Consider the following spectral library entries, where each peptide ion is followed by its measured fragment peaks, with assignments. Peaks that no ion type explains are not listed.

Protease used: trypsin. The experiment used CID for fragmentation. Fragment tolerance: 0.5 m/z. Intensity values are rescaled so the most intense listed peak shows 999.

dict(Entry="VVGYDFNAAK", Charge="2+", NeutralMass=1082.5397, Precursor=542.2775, mz_array=[171.1,199.1,256.1,391.2,492.9,550.4,665.3,666.4,828.4,885.4,886.4,984.5], intensity_array=[64,109,21,40,57,25,109,12,49,999,164,24], annotation=["a2","b2","b3","a4","y9++","y5","y6","y6 M+1","y7","y8","y8 M+1","y9"])
Estimated confidence: 99%

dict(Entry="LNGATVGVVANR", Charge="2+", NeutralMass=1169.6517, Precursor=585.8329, mz_array=[289.2,360.2,440.2,459.3,538.2,539.2,556.2,557.4,558.4,576.8,615.4,616.3,694.3,712.3,714.5,815.4,816.4,882.4,943.5,944.5], intensity_array=[59,139,36,240,41,104,60,29,57,999,371,71,61,75,96,165,31,30,94,31], annotation=["y2","y3","b5-NH3","y4","b6-H2O","b6-NH3","b6","b6 M+1","y5","precursor-H2O++","y6","y6 M+1","b8-H2O","b8","y7","y8","y8 M+1","b10","y10","y10 M+1"])
Estimated confidence: 99%

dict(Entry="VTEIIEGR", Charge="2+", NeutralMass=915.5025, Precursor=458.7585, mz_array=[173.2,183.2,201.1,232.3,312.1,330.0,358.8,361.3,409.3,415.2,443.2,449.8,474.3,475.4,538.2,556.2,587.4,588.3,685.3,716.4,717.5,817.4], intensity_array=[67,33,239,192,910,938,77,362,47,68,233,655,618,44,33,173,370,25,119,999,91,73], annotation=["a2","b2-H2O","b2","y2","b3-H2O","b3","y6++","y3","y7++","a4","b4","precursor-H2O++","y4","y4 M+1","b5-H2O","b5","y5","y5 M+1","b6","y6","y6 M+1","y7"])
Estimated confidence: 98%

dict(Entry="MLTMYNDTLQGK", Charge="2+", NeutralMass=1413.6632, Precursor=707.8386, mz_array=[217.1,245.2,328.2,332.2,346.2,459.2,546.3,585.9,622.3,640.4,642.6,661.4,698.9,775.4,776.5,938.5,939.5,1069.5,1070.5,1170.6,1171.6,1211.6], intensity_array=[85,75,118,69,158,101,129,452,84,87,118,153,999,484,94,940,290,342,156,677,259,120], annotation=["a2","b2","b3-H2O","y3","b3","b4-H2O","y5","y10++","b5-H2O","b5","y11++","y6","precursor-H2O++","y7","y7 M+1","y8","y8 M+1","y9","y9 M+1","y10","y10 M+1","b10"])
Estimated confidence: 99%